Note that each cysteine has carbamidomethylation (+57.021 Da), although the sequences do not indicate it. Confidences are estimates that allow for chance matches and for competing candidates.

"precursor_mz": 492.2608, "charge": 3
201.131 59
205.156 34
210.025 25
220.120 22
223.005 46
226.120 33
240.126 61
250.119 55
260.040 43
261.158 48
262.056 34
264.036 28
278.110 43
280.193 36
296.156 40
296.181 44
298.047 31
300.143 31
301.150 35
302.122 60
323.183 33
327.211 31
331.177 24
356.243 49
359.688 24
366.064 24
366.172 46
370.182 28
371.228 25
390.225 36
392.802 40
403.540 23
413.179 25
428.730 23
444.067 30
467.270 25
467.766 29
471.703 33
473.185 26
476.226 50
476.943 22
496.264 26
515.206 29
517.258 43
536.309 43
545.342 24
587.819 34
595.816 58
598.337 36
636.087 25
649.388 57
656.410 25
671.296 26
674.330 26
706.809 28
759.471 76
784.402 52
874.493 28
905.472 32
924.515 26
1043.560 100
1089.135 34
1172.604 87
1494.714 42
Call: NGLEQHFLFELK
Estimated confidence: 90%
PTMs: none | Molecular formula: C69H103N17O19 | Backbone bonds with an ion: 4 of 11 | From protein: GTPase MTG2, mitochondrial (MTG2, P38860) | Position in protein: 326-337 | Taxon: Saccharomyces cerevisiae | Stretches of unproven order: N1-L3, E4-Q5, H6-F7, F9-K12
Fragment assignments:
201.131 59 = ?
205.156 34 = ?
210.025 25 = ?
220.120 22 = ?
223.005 46 = ?
226.120 33 = ?
240.126 61 = ?
250.119 55 = ?
260.040 43 = ?
261.158 48 = ?
262.056 34 = ?
264.036 28 = ?
278.110 43 = ?
280.193 36 = ?
296.156 40 = ?
296.181 44 = ?
298.047 31 = ?
300.143 31 = ?
301.150 35 = ?
302.122 60 = ?
323.183 33 = ?
327.211 31 = ?
331.177 24 = ?
356.243 49 = ?
359.688 24 = ?
366.064 24 = ?
366.172 46 = ?
370.182 28 = ?
371.228 25 = y(3)-H2O
390.225 36 = y(6)-NH3²⁺
392.802 40 = ?
403.540 23 = ?
413.179 25 = ?
428.730 23 = ?
444.067 30 = ?
467.270 25 = y(7)²⁺
467.766 29 = ?
471.703 33 = ?
473.185 26 = ?
476.226 50 = ?
476.943 22 = ?
496.264 26 = ?
515.206 29 = ?
517.258 43 = ?
536.309 43 = y(4)
545.342 24 = ?
587.819 34 = ?
595.816 58 = y(9)²⁺
598.337 36 = ?
636.087 25 = ?
649.388 57 = y(5)
656.410 25 = ?
671.296 26 = ?
674.330 26 = ?
706.809 28 = ?
759.471 76 = ?
784.402 52 = ?
874.493 28 = ?
905.472 32 = ?
924.515 26 = ?
1043.560 100 = y(8)-H2O
1089.135 34 = ?
1172.604 87 = y(9)-H2O
1494.714 42 = ?

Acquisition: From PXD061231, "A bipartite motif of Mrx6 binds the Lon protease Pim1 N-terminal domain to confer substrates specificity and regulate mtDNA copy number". Species of origin: Saccharomyces cerevisiae. Protease used: trypsin. The measurements were made on impact II. Multiply charged fragments may be listed at their singly charged m/z, since the data were charge-deconvoluted.